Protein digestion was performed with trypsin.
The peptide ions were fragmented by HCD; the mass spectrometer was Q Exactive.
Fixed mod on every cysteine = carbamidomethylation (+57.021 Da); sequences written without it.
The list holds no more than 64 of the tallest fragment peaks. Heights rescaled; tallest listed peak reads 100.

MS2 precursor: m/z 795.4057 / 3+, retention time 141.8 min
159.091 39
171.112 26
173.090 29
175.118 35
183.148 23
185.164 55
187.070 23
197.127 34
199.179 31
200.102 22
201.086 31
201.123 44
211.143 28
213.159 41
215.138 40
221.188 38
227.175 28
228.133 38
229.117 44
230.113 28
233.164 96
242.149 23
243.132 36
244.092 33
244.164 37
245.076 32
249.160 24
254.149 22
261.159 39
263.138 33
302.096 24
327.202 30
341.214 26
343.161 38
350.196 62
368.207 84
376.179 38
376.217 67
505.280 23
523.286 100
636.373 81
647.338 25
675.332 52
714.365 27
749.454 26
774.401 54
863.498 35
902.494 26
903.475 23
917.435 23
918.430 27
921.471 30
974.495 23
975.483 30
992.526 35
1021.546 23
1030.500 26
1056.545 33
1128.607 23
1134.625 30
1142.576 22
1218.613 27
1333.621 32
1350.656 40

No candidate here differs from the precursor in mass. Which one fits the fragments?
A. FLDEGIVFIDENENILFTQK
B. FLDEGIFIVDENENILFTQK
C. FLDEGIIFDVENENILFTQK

Answer: A

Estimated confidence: 0.99
Ions assigned: 233.164 -> a2+, 261.159 -> b2+, 302.096 -> DEG internal, 376.217 -> y3+, 505.280 -> y4-H2O+, 523.286 -> y4+, 636.373 -> y5+, 647.338 -> a6+, 675.332 -> b6+, 749.454 -> y6+, 774.401 -> b7+, 863.498 -> y7+, 921.471 -> b8+, 992.526 -> y8+, 1333.621 -> y11-NH3+, 1350.656 -> y11+